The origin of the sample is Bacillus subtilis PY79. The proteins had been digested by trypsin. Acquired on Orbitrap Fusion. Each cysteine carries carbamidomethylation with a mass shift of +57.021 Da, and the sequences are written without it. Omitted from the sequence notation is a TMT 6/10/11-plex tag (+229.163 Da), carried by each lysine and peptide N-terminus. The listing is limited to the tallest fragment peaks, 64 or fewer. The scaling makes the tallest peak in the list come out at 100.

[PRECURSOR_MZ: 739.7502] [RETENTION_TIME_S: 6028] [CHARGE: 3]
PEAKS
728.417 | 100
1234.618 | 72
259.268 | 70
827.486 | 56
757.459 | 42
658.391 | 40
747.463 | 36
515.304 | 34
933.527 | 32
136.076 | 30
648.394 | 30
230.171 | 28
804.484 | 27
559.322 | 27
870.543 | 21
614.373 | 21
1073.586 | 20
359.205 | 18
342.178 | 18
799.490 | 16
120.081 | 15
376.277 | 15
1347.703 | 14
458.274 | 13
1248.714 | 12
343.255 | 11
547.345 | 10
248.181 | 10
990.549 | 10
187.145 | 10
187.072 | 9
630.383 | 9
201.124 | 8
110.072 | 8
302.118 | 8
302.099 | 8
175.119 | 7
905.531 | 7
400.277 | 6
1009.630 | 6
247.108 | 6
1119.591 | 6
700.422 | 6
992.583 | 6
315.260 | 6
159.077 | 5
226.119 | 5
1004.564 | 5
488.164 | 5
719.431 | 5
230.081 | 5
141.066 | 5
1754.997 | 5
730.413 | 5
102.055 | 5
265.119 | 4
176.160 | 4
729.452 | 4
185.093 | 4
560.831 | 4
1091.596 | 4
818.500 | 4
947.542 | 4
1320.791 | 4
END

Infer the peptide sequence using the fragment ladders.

With m/z 739.7502 and charge 3+, the precursor has a neutral mass of 2216.229 Da.

y ions, from the C-terminus, starting at water plus a proton (19.018):
y1 175.119: +156.101 = R
y3 359.205: +184.086 = a gap (could be P + S, in either order)
y4 458.274: +99.069 = V
y5 559.322: +101.048 = T
y6 658.391: +99.069 = V
y7 757.459: +99.068 = V
y8 870.543: +113.084 = L/I
Subtracting the last y ion from MH+: 1346.69 = a gap of unknown composition

From a start of one proton (1.007), the b ions read from the N-terminal end:
b1 343.255: +342.248 = L/I with the terminal +229.16
b2 400.277: +57.022 = G
b3 547.345: +147.068 = F
b4 648.394: +101.049 = T
b5 747.463: +99.069 = V
b6 804.484: +57.021 = G
b7 933.527: +129.043 = E
b8 1004.564: +71.037 = A
b9 1119.591: +115.027 = D
b10 1234.618: +115.027 = D
b11 1347.703: +113.085 = L/I

Sequence with mass gaps: LGFTVGEADDLLVVTV{184.086}R. L = Leu or Ile.

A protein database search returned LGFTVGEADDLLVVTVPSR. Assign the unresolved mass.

PS accounts for the 184.086 gap (calc. 184.085).
The peptide's calculated mass is 2216.226 Da.

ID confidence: 99%
Peaks accounted for:
  1234.618 b10
  757.459 y7
  658.391 y6
  747.463 b5
  933.527 b7
  648.394 b4
  230.171 intact tag
  804.484 b6
  559.322 y5
  870.543 y8
  359.205 y3
  342.178 y3-NH3
  120.081 immonium F
  1347.703 b11
  458.274 y4
  343.255 b1
  547.345 b3
  187.072 internal GE
  630.383 b4-H2O
  201.124 internal TV
  302.099 internal ADD
  175.119 y1
  905.531 a7
  400.277 b2
  1119.591 b9
  315.260 a1
  159.077 internal GE-CO
  1004.564 b8
  102.055 immonium E
  729.452 b5-H2O
  185.093 internal PS
  1091.596 a9